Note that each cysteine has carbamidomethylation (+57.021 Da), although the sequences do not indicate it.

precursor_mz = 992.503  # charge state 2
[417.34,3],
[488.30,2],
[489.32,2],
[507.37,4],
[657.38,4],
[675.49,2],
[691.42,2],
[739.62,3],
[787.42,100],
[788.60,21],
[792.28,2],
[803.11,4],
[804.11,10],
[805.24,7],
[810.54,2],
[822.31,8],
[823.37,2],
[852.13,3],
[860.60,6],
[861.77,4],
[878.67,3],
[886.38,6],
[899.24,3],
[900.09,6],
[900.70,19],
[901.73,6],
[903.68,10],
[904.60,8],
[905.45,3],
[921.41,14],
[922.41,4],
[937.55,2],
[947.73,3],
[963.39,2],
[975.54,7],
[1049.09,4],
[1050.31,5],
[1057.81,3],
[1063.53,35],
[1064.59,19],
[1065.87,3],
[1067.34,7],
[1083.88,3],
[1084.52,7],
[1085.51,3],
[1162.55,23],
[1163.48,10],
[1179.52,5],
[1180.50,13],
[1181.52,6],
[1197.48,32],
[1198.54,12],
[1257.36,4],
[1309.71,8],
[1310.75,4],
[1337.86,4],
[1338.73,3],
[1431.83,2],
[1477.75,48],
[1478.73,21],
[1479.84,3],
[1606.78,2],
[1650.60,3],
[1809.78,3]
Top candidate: TYNQPAFVYIPMAAELR - 99%
PTMs: none | Molecular formula: C92H138N22O25S | Calculated monoisotopic mass: 1982.9924 Da | Explained intensity: 72% | Protein match: Acetyl-CoA carboxylase 2 (ACC2, B9FK36) | Residues: 2065-2081 | Residues whose order the peaks leave open: T1-Y2, N3-Q4, P5-A6, P11-A13, E15-L16
Matched peaks:
417.34	y3+
488.30	y4+
489.32	b4-H2O+
657.38	b6-H2O+
739.62	y13++
787.42	y7+
788.60	y7+ 13C
822.31	b7+
823.37	b7+ 13C
860.60	y15++
921.41	b8+
922.41	b8+ 13C
1063.53	y9+
1064.59	y9+ 13C
1084.52	b9+
1085.51	b9+ 13C
1162.55	y10+
1163.48	y10+ 13C
1179.52	b10-H2O+
1180.50	b10-NH3+
1181.52	b10-NH3+ 13C
1197.48	b10+
1198.54	b10+ 13C
1309.71	y11+
1310.75	y11+ 13C
1477.75	y13+
1478.73	y13+ 13C
1809.78	b16+

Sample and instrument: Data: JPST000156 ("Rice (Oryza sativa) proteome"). Species: Oryza sativa. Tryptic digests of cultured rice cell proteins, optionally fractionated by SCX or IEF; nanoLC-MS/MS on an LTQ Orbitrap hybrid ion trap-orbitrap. Experimental condition: material: undifferentiated cultured cells; extract: tryptic digest. Proteins were digested with trypsin. Instrument of acquisition: LTQ Orbitrap. Fragment masses are of low resolution, good to about 0.5 m/z.